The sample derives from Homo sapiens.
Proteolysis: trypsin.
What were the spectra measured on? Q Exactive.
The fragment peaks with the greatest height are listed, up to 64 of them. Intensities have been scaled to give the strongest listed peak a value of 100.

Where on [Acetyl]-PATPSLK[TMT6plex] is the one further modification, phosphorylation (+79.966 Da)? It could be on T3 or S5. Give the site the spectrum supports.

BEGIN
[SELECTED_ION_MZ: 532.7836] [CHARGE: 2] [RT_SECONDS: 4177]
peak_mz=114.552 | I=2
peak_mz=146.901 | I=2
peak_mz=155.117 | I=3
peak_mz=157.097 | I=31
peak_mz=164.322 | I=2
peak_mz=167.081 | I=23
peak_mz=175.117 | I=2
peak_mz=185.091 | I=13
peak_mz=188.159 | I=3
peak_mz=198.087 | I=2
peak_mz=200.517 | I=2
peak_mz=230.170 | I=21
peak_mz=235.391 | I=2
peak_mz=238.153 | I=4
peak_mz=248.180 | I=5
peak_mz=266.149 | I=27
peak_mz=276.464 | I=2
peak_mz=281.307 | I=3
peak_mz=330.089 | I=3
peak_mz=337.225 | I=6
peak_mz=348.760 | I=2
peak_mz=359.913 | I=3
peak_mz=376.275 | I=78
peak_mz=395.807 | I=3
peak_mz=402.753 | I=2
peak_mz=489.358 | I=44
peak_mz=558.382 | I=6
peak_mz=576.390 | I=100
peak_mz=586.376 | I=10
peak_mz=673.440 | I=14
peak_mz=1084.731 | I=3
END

Localization to T3 is in line with y4^2 at 337.225, y3 at 576.390 and y4 at 673.440; localization to S5 is not. The modification is located at T3, i.e. [Acetyl]-PAT[Phospho]PSLK[TMT6plex].

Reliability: very strong, 98%
Interpreted peaks: {"157.097": "int. PS-28", "167.081": "int. PS-18", "185.091": "int. PS", "230.170": "tag ion", "337.225": "y4^2", "376.275": "y1", "489.358": "y2", "558.382": "y3-18", "576.390": "y3", "673.440": "y4"}